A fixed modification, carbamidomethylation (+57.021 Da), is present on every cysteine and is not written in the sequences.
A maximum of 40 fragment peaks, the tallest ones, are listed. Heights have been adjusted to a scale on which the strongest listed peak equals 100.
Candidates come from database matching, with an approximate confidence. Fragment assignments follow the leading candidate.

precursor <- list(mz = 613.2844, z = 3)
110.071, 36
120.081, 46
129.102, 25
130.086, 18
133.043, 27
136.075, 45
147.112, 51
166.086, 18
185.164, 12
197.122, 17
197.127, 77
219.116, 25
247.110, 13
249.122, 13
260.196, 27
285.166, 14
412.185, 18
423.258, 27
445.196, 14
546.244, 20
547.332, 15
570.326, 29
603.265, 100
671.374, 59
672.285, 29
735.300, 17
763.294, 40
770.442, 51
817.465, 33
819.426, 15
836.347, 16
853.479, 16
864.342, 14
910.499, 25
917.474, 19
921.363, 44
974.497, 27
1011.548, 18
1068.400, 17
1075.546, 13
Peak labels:
147.112: y1 +K
260.196: y2 +I
423.258: y3 +Y
570.326: y4 +F
671.374: y5 +T
770.442: y6 +V
917.474: y7 +M[Oxidation]
974.497: y8 +G
1075.546: y9 +T
285.166: b2 +RQ
445.196: b3 +C
546.244: b4 +T
603.265: b5 +G
763.294: b6 +C
864.342: b7 +T
921.363: b8 +G
1068.400: b9 +M[Oxidation]
129.102: y1-H2O
130.086: y1-NH3
853.479: y7-CH4SO
910.499: y8-CH4SO
1011.548: y9-CH4SO
735.300: a6
836.347: a7
219.116: internal M[Oxidation]V-CO
247.110: internal M[Oxidation]V
249.122: internal TF
412.185: internal TFY
120.081: immonium F
133.043: immonium C(cam)
136.075: immonium Y
Candidate peptides:
  RQCTGCTGM[Oxidation]VTFYIK [secure, 99%]
Elemental formula: C77H124N22O24S3; Matched intensity: 78%; Backbone bonds with an ion: 13 of 14; Source protein: Cystathionine gamma-lyase (CTH, P32929); Species: Homo sapiens; Precursor neutral mass: 1836.831 Da

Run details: Taxonomy: Homo sapiens. The sample: strain: HEK293; material: cells; method: SILAC labelling; fraction: 14. Proteins were digested with trypsin. Fragmented by HCD.